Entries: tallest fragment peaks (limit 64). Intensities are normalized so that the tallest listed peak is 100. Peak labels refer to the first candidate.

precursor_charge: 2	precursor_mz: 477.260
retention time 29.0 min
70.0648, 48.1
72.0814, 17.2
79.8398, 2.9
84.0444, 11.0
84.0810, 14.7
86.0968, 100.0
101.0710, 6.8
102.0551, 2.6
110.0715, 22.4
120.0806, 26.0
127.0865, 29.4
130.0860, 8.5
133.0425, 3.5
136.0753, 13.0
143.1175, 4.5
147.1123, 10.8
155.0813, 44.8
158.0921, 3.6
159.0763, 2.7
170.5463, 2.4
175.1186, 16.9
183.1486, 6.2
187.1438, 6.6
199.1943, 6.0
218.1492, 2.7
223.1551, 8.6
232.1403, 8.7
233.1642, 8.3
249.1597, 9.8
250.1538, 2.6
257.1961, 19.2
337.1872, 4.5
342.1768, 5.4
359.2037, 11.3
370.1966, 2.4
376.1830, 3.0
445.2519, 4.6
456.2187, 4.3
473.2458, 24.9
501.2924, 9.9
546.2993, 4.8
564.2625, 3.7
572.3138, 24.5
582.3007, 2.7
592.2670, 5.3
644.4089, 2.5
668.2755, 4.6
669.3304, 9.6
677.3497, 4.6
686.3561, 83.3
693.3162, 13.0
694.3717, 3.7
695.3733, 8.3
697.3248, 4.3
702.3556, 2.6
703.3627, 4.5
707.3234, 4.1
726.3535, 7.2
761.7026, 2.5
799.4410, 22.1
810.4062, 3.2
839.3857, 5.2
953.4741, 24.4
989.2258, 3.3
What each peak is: [(175.12, "y1 +R"), (359.20, "y3 +PS"), (473.25, "y4 +N"), (572.31, "y5 +V"), (686.36, "y6 +N"), (799.44, "y7 +I"), (155.08, "b2 +GP"), (158.09, "y1-NH3"), (342.18, "y3-NH3"), (456.22, "y4-NH3"), (669.33, "y6-NH3"), (250.15, "b3-H2O"), (127.09, "a2"), (70.06, "imm P"), (72.08, "imm V"), (86.10, "imm L/I")]
Best hit: GPINVNPSR (confident, 99%)
Mods: none
Formula: C40H68N14O13
Calculated mass: 952.5090 Da
Cleavages seen: 6 of 8
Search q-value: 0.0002
Protein match: Kinesin light chain (A0A3Q0KB93)
Position in protein: 507-515
Order taken from the database: G1-P2, P7-S8

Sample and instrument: The sample was obtained from Schistosoma mansoni. Reanalysis of shotgun proteomics data from dissected esophageal fragments of adult Schistosoma mansoni worms, aimed at characterising esophageal gland proteins (such as MEG proteins) as potential vaccine antigens. The original design compared esophageal fragments with the posterior male body as a reference proteome. Dissected worm fragments were sonicated, denatured with RapiGest, reduced, alkylated and trypsin-digested; 700 ng of peptides per run were separated over a 90 min gradient on a Q Exactive HF in positive mode with Top16 DDA. Sample conditions: material: esophageal fragment of adult worm; time: adult, 45 days after mouse infection. Enzymatic digestion was performed using trypsin. Spectra were acquired on Q Exactive HF.